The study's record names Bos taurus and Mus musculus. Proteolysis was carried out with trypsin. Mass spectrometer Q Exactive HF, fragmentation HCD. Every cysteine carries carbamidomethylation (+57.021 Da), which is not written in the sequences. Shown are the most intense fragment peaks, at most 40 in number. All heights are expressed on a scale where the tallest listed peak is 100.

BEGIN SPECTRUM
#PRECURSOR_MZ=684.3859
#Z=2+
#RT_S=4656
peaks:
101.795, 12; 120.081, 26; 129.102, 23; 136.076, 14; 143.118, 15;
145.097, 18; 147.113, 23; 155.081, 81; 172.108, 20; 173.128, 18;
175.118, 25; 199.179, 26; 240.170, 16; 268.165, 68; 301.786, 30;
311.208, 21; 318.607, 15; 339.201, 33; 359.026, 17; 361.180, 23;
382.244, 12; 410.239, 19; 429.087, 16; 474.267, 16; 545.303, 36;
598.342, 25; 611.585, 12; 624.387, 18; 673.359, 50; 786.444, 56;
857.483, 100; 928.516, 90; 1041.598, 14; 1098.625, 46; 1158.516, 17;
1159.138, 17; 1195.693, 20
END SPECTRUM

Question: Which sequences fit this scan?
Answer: {"TAPGLAALQALGER": "firm"}

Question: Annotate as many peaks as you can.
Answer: 145.097 a2, 155.081 b2-H2O, 175.118 y1, 268.165 internal PGL, 339.201 internal APGL, 361.180 y3, 410.239 internal PGLAA, 474.267 y4, 545.303 y5, 598.342 y12^2, 673.359 y6, 786.444 y7, 857.483 y8, 928.516 y9, 1041.598 y10, 1098.625 y11, 1195.693 y12

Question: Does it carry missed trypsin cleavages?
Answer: Zero missed sites.